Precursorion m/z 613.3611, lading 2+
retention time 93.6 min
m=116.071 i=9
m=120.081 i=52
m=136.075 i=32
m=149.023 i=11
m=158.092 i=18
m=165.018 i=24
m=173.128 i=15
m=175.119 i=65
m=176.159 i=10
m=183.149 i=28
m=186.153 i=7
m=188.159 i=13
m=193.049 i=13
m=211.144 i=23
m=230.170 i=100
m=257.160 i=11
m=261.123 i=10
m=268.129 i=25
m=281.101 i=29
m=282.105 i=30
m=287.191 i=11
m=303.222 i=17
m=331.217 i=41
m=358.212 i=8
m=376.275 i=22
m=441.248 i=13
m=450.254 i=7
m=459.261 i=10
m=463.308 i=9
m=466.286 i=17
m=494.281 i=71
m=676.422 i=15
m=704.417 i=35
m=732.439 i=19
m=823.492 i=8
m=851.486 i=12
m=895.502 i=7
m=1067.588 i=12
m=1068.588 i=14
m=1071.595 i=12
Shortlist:
1) (+229.16)-TYPIFTVR: firm, 99%
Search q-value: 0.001; Measured neutral mass: 1224.708 Da; Order not shown by the fragments: P3-I4, T6-V7
Ions assigned: 175.119 (y1); 732.439 (y6); 895.502 (y7); 331.217 (b1); 494.281 (b2); 704.417 (b4); 851.486 (b5); 158.092 (y1-NH3); 257.160 (y2-NH3); 358.212 (y3-NH3); 303.222 (a1); 466.286 (a2); 676.422 (a4); 823.492 (a5); 183.149 (internal-PI-CO); 211.144 (internal-PI); 261.123 (internal-YP); 459.261 (internal-PIFT); 120.081 (immonium F); 136.075 (immonium Y); 230.170 (tag ion)

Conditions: Protease used: trypsin. These are HCD spectra acquired on Q Exactive.